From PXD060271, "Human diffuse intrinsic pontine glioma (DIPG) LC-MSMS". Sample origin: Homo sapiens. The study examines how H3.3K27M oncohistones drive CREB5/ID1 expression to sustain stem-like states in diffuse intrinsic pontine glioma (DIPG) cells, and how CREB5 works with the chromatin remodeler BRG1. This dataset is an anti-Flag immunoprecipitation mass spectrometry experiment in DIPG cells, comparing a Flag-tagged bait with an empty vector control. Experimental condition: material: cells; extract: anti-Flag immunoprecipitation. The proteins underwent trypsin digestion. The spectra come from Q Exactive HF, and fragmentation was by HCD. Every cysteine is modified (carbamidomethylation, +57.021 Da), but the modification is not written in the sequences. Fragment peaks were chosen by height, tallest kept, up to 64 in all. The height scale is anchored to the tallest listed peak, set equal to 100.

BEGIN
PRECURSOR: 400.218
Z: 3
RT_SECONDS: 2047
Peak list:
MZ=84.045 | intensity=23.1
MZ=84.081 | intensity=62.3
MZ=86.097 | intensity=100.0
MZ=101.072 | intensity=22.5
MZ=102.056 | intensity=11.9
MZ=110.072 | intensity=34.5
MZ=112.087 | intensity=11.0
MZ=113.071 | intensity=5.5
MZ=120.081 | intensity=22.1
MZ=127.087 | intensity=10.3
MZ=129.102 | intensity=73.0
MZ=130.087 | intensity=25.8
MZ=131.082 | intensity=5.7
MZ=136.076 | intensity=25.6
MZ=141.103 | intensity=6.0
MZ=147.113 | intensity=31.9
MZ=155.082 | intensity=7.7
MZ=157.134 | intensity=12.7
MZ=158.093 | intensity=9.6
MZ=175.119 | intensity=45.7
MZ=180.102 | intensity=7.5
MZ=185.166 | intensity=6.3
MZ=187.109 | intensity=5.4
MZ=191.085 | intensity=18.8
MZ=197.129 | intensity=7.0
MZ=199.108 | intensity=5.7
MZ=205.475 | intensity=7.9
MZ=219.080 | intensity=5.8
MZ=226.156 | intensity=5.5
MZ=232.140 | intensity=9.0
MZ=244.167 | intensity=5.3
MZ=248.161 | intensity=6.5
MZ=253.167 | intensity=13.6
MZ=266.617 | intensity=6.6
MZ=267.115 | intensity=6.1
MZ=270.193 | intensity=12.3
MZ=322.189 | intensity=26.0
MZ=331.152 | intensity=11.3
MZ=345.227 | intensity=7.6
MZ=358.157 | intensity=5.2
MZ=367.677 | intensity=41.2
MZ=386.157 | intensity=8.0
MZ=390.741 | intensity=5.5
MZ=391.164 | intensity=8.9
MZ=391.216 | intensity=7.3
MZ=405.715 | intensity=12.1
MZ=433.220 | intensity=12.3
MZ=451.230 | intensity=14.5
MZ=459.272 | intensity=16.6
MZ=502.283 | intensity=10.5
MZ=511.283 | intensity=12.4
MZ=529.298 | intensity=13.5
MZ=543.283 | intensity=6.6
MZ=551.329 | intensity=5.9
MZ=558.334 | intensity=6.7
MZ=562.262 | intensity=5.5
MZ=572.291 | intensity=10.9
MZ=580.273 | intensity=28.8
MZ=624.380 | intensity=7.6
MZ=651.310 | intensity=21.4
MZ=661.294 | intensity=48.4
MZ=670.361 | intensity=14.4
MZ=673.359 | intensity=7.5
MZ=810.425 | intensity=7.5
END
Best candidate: LM[+15.9949]KHDVNLGR
Estimated confidence: confident, 99%
Modified residues: oxidation on M2 | Chemical formula: C50H87N17O15S | Monoisotopic mass: 1197.6288 Da | Intensity explained: 34% | Backbone bonds with an ion: 8 of 9 | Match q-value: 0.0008 | Source protein: Pre-mRNA-processing-splicing factor 8 (PRPF8, Q6P2Q9) | Position in protein: 1142-1151 | Taxon: Homo sapiens
Ion assignments: {"immonium K-NH3": 84.081, "immonium L/I": 86.097, "immonium H": 110.072, "immonium R-NH3": 112.087, "y1-NH3+": 158.093, "y1+": 175.119, "b2-CH4SO+": 197.129, "y2+": 232.140, "y3+": 345.227, "y7++": 405.715, "y4+": 459.272, "y9-CH4SO++": 511.283, "y9++": 543.283, "y5+": 558.334, "y6+": 673.359, "y7+": 810.425}